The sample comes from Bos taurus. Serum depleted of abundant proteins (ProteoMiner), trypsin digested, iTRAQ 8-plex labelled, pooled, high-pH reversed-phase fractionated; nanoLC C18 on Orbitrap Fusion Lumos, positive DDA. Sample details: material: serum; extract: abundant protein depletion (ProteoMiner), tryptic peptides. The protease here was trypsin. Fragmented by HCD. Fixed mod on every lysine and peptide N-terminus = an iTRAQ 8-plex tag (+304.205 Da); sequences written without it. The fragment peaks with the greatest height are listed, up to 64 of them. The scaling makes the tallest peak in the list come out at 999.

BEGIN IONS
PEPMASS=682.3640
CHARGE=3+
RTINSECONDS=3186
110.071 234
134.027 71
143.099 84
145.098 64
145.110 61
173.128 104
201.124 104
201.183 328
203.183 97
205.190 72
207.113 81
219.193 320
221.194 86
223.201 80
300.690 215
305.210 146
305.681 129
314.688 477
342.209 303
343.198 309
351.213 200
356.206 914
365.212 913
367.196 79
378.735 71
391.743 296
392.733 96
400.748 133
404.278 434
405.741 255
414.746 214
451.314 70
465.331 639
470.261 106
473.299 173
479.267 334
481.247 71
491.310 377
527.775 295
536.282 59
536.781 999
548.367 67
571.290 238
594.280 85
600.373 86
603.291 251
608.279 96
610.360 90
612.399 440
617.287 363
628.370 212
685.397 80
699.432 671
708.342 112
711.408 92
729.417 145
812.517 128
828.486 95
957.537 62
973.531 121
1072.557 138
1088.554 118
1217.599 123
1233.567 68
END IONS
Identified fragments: none
Likeliest peptide: no confident match